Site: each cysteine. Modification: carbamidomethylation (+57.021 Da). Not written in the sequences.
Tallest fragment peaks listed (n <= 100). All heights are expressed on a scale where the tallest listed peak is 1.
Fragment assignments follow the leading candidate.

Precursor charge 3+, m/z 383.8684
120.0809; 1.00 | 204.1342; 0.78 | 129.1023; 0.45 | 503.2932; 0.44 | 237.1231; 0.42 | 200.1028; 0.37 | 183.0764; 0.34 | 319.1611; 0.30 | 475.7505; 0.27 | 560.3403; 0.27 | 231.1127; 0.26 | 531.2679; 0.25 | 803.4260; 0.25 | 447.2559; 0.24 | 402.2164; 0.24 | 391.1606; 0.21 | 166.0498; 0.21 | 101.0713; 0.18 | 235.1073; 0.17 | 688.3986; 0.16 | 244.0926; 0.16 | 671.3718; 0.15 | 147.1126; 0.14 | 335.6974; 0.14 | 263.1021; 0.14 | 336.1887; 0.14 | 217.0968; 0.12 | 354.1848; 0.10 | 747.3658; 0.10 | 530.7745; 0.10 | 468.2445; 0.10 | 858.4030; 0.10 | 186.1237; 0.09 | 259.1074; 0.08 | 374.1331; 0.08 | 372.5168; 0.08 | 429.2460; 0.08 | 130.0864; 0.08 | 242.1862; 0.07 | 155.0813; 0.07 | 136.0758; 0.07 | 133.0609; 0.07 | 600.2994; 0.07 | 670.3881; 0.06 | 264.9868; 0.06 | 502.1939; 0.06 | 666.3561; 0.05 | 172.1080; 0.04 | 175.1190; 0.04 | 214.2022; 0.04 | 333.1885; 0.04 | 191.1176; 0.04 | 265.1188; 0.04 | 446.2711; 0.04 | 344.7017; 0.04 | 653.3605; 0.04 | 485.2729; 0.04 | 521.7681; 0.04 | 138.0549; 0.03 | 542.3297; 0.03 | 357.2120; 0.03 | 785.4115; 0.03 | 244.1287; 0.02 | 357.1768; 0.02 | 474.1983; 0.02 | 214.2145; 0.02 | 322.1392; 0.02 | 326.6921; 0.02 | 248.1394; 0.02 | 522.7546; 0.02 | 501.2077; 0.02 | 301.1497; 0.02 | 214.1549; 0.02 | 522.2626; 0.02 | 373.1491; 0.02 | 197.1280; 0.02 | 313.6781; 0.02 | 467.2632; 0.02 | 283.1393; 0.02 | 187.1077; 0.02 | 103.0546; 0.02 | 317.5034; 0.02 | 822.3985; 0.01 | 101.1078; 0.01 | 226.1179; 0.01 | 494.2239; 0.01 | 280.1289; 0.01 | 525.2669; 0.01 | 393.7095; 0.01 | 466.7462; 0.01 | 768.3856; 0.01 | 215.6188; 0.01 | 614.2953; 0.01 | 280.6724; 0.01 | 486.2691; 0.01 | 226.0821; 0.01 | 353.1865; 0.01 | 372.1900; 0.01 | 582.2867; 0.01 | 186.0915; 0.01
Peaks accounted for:
147.1126: y1
204.1342: y2
319.1611: y3
447.2559: y4
560.3403: y5
280.6724: y5(2+)
688.3986: y6
344.7017: y6(2+)
803.4260: y7
402.2164: y7(2+)
475.7505: y8(2+)
317.5034: y8(3+)
200.1028: b2
129.1023: y1-18
130.0864: y1-17
186.1237: y2-18
187.1077: y2-17
301.1497: y3-18
429.2460: y4-18
215.6188: y4-17(2+)
542.3297: y5-18
670.3881: y6-18
671.3718: y6-17
335.6974: y6-18(2+)
336.1887: y6-17(2+)
785.4115: y7-18
466.7462: y8-18(2+)
530.7745: y9-18(2+)
531.2679: y9-17(2+)
183.0764: b2-17
172.1080: a2
235.1073: internal FD-28
242.1862: internal LK
244.0926: internal DQ
244.1287: internal KD
263.1021: internal FD
357.1768: internal DQL
357.2120: internal LKD
391.1606: internal QFD
485.2729: internal DQLK
101.0713: immonium Q
101.1078: immonium K
120.0809: immonium F
Top candidate: AQFDQLKDGK
Posterior probability: 99%
Elemental formula: C50H80N14O17; Monoisotopic mass: 1148.5826 Da; Precursor error: +0.7 ppm; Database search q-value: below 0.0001; Protein match: Plectin (Plec, Q9QXS1); Residues: 3470-3479; Taxon: Mus musculus; Stretches of unproven order: A1-Q2

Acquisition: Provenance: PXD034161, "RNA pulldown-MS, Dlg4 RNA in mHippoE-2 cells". Taxonomy: Mus musculus. Sample details: strain: mHippoE-2; material: hippocampal cell line lysate; extract: RNA pulldown, streptavidin-agarose, biotin elution. Protease for the digest: trypsin. The spectra were recorded on Q Exactive HF.